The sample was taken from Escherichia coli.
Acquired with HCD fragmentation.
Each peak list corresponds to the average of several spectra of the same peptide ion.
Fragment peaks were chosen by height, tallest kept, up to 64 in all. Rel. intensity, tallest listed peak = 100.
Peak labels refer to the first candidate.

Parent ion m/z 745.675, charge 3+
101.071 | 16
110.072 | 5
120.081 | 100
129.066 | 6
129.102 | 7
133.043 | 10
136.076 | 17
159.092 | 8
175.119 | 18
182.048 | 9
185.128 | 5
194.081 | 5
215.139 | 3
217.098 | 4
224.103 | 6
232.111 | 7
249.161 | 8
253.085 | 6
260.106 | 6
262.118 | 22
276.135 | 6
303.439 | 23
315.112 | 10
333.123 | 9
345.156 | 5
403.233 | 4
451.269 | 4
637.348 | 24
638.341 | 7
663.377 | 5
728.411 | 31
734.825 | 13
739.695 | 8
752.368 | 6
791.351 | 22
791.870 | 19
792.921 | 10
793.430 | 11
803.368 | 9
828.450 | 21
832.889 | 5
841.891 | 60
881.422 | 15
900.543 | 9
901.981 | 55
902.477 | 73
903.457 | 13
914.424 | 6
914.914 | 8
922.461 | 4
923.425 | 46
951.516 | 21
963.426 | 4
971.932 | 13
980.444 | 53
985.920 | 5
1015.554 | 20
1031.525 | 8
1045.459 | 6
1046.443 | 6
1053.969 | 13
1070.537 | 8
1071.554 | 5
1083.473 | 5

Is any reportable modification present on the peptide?
No, none.

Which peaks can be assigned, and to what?
120.081 is F immonium; 841.891 is y13++; 980.444 is y15++; 923.425 is y14++; 637.348 is y4; 262.118 is FN internal; 175.119 is y1; 136.076 is Y immonium; 101.071 is a2; 881.422 is b8; 734.825 is y11++; 971.932 is y15-NH3++; 1053.969 is y16++; 159.092 is W immonium; 914.914 is y14-NH3++; 638.341 is y4 iso1; 914.424 is y14-H2O++; 1045.459 is y16-NH3++; 129.066 is b2; 752.368 is y5; 276.135 is b3; 1083.473 is y8; 832.889 is y13-H2O++; 451.269 is y3; 215.139 is TL internal

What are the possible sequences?
1. GAFNYTLNRDSDEDWYLR [99%]

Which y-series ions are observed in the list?
y1, y3, y4, y5, y8, y11, y13, y14, y15 and y16.